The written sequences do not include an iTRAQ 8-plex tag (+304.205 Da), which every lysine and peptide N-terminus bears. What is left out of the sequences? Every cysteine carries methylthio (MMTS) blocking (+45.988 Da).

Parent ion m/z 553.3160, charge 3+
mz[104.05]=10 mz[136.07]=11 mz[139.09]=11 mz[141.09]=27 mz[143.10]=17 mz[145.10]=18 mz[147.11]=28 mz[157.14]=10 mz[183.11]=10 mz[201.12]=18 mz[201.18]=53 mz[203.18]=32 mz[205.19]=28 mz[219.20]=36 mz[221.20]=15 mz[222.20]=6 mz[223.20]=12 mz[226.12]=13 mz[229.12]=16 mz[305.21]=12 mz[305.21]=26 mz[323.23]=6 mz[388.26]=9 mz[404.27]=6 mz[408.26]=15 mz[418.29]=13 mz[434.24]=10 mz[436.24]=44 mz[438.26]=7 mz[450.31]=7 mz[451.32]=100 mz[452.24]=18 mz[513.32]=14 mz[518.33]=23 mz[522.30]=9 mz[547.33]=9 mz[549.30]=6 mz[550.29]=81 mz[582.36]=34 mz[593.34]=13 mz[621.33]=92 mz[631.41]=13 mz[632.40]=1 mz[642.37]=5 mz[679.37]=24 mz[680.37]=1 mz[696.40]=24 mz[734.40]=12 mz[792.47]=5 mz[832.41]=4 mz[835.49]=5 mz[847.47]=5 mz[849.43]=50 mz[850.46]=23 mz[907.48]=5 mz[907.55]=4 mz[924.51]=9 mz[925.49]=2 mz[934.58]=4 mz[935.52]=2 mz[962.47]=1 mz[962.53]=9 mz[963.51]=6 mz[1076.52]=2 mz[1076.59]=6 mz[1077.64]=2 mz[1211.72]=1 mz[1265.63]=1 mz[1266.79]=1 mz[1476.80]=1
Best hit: MNALDLNMK
Confidence: 0.99
Other contenders: none found
Modifications: only the fixed ones
Intensity explained: 52%
Bonds covered: 8 of 8
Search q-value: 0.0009
Protein: Heme oxygenase 2 (HMOX2, P30519)
Taxon: Homo sapiens
Order not fixed by the main ion series: none
Identified fragments:
104.05 imm(M)
201.12 LD-28 internal
229.12 LD internal
305.21 intact tag
408.26 a1
436.24 b1
451.32 y1
522.30 a2
550.29 b2
582.36 y2
593.34 a3
621.33 b3
679.37 y3-17
696.40 y3
734.40 b4
792.47 y4-17
832.41 b5-17
849.43 b5
907.48 y5-17
924.51 y5
962.53 b6
1076.59 b7

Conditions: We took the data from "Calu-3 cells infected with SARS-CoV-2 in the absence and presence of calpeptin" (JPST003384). Species sampled: Homo sapiens. Sample details: strain: Calu-3; material: cells. Proteolytic enzyme: trypsin. Note that the instrument was TripleTOF 5600.